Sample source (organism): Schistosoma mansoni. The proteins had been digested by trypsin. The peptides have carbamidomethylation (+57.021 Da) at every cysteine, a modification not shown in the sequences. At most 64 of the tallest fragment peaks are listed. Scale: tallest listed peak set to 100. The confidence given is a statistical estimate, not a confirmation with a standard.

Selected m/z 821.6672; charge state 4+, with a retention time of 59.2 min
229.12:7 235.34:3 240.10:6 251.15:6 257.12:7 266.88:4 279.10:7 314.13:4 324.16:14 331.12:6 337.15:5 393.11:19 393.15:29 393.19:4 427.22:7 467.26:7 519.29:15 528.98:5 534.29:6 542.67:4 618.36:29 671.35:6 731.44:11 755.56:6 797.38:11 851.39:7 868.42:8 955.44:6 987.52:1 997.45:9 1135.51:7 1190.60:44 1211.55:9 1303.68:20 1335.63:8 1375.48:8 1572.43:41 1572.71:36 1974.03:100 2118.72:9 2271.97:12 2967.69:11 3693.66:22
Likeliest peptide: QQPITDNAEVDVPPEPIHLSQEDIVSSAVR 90%
PTMs: none | Molecular formula: C141H227N39O51 | Theoretical neutral mass: 3282.6368 Da | Backbone bonds with an ion: 12 of 29 | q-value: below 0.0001 | Protein's organism: Schistosoma mansoni | Measured neutral mass: 3282.640 Da
Fragment matches: 519.29 (y5); 618.36 (y6); 731.44 (y7); 1190.60 (y11); 1303.68 (y12); 1974.03 (y18); 987.52 (y18++); 257.12 (b2); 467.26 (b4); 797.38 (b7); 868.42 (b8); 997.45 (b9); 1211.55 (b11); 240.10 (b2-NH3); 337.15 (b3-NH3); 851.39 (b8-NH3); 229.12 (internal EV); 251.15 (internal IH); 324.16 (internal PPE); 331.12 (internal TDN); 427.22 (internal PITD); 534.29 (internal PPEPI); 671.35 (internal PPEPIH)